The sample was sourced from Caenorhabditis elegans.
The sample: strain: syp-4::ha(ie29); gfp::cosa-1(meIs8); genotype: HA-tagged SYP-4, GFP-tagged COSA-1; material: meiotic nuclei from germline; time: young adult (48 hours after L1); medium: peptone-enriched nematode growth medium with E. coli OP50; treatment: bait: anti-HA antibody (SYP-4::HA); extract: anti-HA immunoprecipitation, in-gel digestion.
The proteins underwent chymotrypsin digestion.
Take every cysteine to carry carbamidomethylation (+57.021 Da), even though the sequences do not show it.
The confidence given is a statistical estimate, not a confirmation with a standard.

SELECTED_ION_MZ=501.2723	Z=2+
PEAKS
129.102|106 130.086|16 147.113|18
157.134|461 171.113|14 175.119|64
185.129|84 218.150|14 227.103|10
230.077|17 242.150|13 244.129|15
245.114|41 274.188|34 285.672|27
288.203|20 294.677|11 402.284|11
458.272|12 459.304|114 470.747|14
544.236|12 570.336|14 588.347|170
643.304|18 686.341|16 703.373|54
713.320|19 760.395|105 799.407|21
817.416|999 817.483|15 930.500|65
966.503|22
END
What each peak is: 175.119 y1 +R, 274.188 y2 +V, 402.284 y3 +K, 459.304 y4 +G, 588.347 y5 +E, 294.677 y5 2+, 703.373 y6 +D, 760.395 y7 +G, 817.416 y8 +G, 930.500 y9 +I, 185.129 b2 +AI, 242.150 b3 +G, 570.336 y5-H2O, 285.672 y5-H2O 2+, 686.341 y6-NH3, 799.407 y8-H2O, 157.134 a2, 171.113 internal IG, 230.077 internal GGD
Rank 1: AIGGDEGKVR (prob. 99%)
Calculated mass: 1000.5302 Da
Error: -0.1 ppm
Bond coverage: 9 of 9
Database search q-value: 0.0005
Source protein: U3 small nucleolar RNA-associated protein 15 homolog (CELE_Y23H5B.5, Q9N477)
Location: 98-107
Observed mass: 1000.530 Da
Termini: one end was not made by the enzyme
Order not shown by the fragments: none